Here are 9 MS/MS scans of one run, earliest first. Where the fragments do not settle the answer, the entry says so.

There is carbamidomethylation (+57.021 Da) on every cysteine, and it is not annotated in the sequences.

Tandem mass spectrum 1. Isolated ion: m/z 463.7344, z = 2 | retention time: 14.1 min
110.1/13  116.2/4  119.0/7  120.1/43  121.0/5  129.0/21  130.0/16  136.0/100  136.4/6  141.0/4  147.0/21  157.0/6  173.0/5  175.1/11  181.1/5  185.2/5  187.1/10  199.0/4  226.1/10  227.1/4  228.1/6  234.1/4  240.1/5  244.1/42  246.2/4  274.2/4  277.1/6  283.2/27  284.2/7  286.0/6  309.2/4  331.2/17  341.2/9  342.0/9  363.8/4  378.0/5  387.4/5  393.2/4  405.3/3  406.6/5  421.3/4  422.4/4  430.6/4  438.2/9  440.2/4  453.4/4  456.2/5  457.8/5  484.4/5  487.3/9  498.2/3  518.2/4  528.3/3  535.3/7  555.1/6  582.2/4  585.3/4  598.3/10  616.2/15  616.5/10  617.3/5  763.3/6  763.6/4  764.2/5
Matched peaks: 147.0: y1, 244.1: y2, 331.2: y3, 487.3: y5, 616.2: y6, 440.2: b3, 129.0: y1-H2O, 226.1: y2-H2O, 598.3: y6-H2O, 283.2: a2, 120.1: immonium F
Plausible peptides: {"YFEGVSPK": 0.99}
Elemental formula: C44H63N9O13
Bond coverage: 5 of 7
Neutral mass: 925.454 Da
Residues the ladder does not order: Y1-F2, G4-V5

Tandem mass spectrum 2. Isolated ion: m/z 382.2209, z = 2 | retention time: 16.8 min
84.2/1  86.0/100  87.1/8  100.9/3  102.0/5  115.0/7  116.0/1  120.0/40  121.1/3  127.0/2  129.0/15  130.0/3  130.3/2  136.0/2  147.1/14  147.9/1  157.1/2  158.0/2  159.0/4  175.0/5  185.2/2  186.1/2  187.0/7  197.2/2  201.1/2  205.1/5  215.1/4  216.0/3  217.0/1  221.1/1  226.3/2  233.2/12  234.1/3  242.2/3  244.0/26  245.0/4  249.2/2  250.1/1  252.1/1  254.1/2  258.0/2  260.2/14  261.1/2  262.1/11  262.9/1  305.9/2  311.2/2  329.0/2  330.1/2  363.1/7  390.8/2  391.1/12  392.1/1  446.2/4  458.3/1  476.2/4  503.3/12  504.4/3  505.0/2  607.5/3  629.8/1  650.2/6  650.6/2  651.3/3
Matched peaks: no assignments
Plausible peptides: no reliable match
Neutral mass: 762.427 Da

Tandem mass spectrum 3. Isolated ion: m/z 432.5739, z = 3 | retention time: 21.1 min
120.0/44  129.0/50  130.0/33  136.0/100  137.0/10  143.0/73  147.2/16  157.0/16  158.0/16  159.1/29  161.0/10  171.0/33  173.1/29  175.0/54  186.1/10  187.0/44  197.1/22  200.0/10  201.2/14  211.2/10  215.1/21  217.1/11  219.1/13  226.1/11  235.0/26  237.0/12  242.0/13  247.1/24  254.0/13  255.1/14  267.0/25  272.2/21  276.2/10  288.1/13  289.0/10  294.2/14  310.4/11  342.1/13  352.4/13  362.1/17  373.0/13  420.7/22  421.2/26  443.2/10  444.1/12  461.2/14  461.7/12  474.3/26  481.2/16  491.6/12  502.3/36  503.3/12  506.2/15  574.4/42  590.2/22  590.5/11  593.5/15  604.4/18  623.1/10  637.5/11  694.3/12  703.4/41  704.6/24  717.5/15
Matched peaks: no assignments
Plausible peptides: unassigned
Neutral mass: 1294.700 Da

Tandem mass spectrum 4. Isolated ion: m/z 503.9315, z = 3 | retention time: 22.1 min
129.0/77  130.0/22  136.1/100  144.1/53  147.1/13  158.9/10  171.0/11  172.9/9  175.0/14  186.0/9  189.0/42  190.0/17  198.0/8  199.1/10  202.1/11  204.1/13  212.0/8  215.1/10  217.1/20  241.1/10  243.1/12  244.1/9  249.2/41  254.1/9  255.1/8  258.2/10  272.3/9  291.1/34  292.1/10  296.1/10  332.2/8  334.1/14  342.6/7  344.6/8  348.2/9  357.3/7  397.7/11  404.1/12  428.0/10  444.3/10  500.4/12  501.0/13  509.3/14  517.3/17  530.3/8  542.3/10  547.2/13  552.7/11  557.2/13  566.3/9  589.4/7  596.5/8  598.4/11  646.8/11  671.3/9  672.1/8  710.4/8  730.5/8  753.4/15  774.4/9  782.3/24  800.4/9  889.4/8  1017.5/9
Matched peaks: 147.1: y1, 204.1: y2, 291.1: y3, 404.1: y4, 517.3: y5, 774.4: y7, 1017.5: y9, 509.3: y9++, 217.1: b2, 129.0: y1-H2O, 186.0: y2-H2O, 189.0: a2, 136.1: immonium Y
Plausible peptides: {"DTYIENEKLISGK": 0.99}
Elemental formula: C66H108N16O24
Bond coverage: 8 of 12
Neutral mass: 1508.773 Da
Residues the ladder does not order: D1-T2, Y3-I4, E5-N6, E7-K8

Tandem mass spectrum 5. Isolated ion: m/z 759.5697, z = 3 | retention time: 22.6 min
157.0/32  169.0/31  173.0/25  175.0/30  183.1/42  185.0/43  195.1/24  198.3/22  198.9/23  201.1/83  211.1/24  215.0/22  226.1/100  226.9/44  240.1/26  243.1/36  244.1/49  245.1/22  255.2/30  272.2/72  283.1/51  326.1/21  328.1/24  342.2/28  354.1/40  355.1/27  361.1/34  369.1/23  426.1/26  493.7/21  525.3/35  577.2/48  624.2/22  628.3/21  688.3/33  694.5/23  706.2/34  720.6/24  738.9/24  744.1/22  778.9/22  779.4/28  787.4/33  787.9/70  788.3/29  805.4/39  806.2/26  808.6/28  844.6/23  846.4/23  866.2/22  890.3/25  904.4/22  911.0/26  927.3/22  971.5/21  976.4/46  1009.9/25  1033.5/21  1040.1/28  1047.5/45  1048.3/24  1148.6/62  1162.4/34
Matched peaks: no assignments
Plausible peptides: none found
Neutral mass: 2275.687 Da

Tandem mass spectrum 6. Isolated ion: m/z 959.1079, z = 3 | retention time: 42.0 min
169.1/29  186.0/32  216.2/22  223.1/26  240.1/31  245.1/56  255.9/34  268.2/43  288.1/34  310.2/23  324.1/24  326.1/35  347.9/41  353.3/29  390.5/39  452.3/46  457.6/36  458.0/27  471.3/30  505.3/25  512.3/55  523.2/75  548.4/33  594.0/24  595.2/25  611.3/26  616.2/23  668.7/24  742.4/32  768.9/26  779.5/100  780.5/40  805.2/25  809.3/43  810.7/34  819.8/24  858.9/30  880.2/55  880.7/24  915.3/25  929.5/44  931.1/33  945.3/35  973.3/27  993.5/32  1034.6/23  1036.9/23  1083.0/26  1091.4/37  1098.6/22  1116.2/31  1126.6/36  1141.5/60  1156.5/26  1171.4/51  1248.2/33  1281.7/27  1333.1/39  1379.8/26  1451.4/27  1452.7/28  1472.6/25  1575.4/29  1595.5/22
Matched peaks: no assignments
Plausible peptides: not identified
Neutral mass: 2874.302 Da

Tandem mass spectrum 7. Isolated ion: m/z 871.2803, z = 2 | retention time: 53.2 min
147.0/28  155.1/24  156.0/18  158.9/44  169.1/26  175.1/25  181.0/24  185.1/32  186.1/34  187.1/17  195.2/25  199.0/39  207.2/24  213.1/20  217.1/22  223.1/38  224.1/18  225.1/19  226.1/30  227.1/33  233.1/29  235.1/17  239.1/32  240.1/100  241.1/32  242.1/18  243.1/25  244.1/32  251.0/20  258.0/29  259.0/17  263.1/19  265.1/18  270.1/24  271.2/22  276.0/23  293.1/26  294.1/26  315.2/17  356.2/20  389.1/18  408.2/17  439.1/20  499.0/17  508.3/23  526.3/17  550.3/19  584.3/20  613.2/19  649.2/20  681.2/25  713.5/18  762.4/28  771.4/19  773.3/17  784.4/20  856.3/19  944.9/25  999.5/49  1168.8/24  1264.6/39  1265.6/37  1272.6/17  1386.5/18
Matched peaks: no assignments
Plausible peptides: not identified
Neutral mass: 1740.546 Da

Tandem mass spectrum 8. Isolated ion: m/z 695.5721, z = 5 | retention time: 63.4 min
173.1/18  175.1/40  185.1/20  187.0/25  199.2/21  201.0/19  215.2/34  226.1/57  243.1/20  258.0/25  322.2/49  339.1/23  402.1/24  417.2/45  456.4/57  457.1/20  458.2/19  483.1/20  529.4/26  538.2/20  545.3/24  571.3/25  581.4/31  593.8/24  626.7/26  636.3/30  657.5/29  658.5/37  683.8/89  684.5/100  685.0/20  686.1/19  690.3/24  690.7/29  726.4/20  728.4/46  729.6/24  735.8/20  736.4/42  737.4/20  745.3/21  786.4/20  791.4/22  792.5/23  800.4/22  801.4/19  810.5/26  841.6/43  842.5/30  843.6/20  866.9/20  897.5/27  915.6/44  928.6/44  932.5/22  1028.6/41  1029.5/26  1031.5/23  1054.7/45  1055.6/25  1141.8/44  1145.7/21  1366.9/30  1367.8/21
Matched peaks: 175.1: y1, 417.2: y3, 545.3: y4, 658.5: y5, 786.4: y6, 915.6: y7, 1028.6: y8, 1141.8: y9, 1366.9: y11, 683.8: y11++, 928.6: b8, 1054.7: b18++, 792.5: b14-H2O++, 1029.5: y8 13C, 1367.8: y11 13C
Plausible peptides: {"KKTQAEIEQEMATLQYTNPQLLEQLKIER": 0.99}
Elemental formula: C151H253N41O50S
Bond coverage: 10 of 28
Neutral mass: 3472.824 Da
Residues the ladder does not order: K1-E8, Q9-N18, P19-Q20, I27-E28

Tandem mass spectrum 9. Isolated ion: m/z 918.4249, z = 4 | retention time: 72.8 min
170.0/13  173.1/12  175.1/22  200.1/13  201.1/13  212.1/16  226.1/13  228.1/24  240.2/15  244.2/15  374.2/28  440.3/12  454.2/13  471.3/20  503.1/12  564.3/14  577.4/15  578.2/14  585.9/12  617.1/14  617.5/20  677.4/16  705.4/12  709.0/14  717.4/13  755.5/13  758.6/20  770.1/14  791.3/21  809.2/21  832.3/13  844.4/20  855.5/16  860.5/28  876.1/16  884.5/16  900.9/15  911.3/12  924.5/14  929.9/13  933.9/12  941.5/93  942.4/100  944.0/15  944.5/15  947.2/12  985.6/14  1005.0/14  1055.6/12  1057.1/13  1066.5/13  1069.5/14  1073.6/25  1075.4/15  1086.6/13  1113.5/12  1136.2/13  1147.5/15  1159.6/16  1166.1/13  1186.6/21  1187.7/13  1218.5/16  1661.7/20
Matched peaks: no assignments
Plausible peptides: no reliable match
Neutral mass: 3669.670 Da

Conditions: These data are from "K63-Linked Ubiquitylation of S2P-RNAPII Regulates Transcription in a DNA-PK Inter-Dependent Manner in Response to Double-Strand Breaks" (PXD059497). The sample analysed here came from Homo sapiens. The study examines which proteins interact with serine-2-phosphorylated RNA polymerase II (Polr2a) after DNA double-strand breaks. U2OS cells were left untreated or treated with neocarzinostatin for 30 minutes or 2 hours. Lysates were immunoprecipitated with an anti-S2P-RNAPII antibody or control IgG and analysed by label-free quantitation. Sample details: strain: U2OS; material: cell lysate immunoprecipitate; treatment: neocarzinostatin; time: 2 h; antibody: S2P-RNAPII; extract: immunoprecipitation, on-bead digestion. Proteolysis was carried out with trypsin. Which instrument and fragmentation? Orbitrap Fusion Lumos and HCD. MS2 resolution: low (0.5 m/z tolerance).